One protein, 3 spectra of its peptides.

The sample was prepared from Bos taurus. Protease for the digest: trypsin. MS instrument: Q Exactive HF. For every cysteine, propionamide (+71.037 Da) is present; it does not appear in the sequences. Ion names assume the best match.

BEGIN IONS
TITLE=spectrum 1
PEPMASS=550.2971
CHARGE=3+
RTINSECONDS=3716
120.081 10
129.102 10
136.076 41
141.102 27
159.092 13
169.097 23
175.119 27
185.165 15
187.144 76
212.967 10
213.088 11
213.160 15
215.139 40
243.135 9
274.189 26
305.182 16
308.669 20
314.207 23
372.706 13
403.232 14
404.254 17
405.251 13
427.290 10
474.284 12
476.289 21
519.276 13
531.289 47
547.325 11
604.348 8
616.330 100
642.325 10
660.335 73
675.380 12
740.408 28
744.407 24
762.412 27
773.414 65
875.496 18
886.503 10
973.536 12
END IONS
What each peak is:
305.182  y3 +SAK
404.254  y4 +V
519.276  y5 +D
616.330  y6 +P
308.669  y6 2+
215.139  b2 +TI
314.207  b3 +V
427.290  b4 +L
129.102  y1-H2O
187.144  a2
136.076  imm Y
Best hit: TIVLYDTNLPDVSAK
Confidence: 0.99
Likely also present: APPPIAQSLLEQEVR, charge 3, m/z 549.97; its peaks: b2 169.097, y1 175.119, y2 274.189, y3 403.232, b5 476.289, y4 531.289, b6 547.325, y5 660.335, b7 675.380, b8 762.412, y6 773.414, b9 875.496, y7 886.503, y8 973.536

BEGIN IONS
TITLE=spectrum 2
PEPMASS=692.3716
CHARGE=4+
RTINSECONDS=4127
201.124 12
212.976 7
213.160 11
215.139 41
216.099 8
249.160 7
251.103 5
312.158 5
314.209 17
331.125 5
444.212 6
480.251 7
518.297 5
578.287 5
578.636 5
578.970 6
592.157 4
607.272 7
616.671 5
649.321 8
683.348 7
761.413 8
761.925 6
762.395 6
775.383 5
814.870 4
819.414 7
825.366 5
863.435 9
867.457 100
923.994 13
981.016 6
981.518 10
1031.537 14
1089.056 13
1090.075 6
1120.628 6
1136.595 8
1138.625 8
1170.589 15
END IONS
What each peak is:
518.297  y4
249.160  y6 3+ +KV
1136.595  y9 +DFE
761.413  y13 2+
867.457  y15 2+ +PD
578.636  y15 3+
923.994  y16 2+ +L
981.016  y17 2+ +N
1031.537  y18 2+ +T
1089.056  y19 2+ +D
1170.589  y20 2+ +Y
215.139  b2 +TI
314.209  b3 +V
213.160  internal IV
216.099  internal TN
331.125  internal DTN
444.212  internal DTNL
578.970  y15 3+ M+1
981.518  y17 2+ M+1
Best hit: TIVLYDTNLPDVSAKDFEKVELTR
Confidence: 0.99

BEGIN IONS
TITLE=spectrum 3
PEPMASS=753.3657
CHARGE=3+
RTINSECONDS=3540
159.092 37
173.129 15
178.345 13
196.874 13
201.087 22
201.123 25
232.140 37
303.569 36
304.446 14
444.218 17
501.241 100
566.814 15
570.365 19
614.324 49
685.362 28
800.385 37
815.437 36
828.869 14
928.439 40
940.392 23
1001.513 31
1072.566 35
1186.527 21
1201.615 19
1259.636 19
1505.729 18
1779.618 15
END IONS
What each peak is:
232.140  y2 +GR
444.218  y4 +PD
501.241  y5 +G
614.324  y6 +L
685.362  y7 +A
800.385  y8 +D
928.439  y10 +GA
1186.527  y12 +EE
570.365  b6
815.437  b8 +CA
1001.513  b9 +W
1072.566  b10 +A
1201.615  b11 +E
201.087  internal AE
159.092  imm W
Best hit: KGATLVCAWAEEGADALGPDGR
Confidence: 0.99

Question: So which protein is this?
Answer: Ketohexokinase (Fructokinase) (KHK, Q0II75).

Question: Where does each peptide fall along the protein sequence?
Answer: TIVLYDTNLPDVSAK (154-168), TIVLYDTNLPDVSAKDFEKVELTR (154-177), KGATLVCAWAEEGADALGPDGR (262-283).

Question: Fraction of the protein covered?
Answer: In residues: 46 of 343, or 13%.